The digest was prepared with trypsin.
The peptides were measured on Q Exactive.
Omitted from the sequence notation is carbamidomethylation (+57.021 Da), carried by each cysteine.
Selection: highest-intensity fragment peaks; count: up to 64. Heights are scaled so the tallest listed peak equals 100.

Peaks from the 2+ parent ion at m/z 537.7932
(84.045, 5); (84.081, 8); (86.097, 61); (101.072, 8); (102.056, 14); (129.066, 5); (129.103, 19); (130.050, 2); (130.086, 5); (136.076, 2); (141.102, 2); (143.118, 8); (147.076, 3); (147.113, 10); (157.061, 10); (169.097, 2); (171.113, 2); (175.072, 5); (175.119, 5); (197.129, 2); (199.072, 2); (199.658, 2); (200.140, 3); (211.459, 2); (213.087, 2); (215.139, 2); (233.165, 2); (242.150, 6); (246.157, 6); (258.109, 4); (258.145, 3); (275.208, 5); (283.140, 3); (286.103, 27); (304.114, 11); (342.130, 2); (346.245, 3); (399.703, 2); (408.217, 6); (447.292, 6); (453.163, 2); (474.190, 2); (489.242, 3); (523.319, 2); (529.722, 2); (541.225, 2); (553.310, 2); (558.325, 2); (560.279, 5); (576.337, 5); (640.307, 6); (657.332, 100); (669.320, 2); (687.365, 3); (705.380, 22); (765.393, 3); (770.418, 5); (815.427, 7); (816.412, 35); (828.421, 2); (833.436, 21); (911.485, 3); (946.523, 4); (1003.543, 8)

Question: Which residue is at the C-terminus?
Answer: Lysine, K.

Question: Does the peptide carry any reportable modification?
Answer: None to report.

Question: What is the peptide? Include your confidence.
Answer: AGIQEETAKK (confidence 0.99)

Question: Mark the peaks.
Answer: [(147.113, "y1"), (275.208, "y2"), (346.245, "y3"), (447.292, "y4"), (576.337, "y5"), (705.380, "y6"), (833.436, "y7"), (946.523, "y8"), (1003.543, "y9"), (129.066, "b2"), (242.150, "b3"), (129.103, "y1-H2O"), (130.086, "y1-NH3"), (558.325, "y5-H2O"), (687.365, "y6-H2O"), (815.427, "y7-H2O"), (816.412, "y7-NH3"), (408.217, "y7-H2O 2+"), (101.072, "a2"), (143.118, "GI-CO internal"), (171.113, "GI internal"), (200.140, "AK internal"), (258.109, "QE internal"), (84.045, "immonium E-H2O"), (84.081, "immonium K-NH3"), (86.097, "immonium L/I"), (102.056, "immonium E")]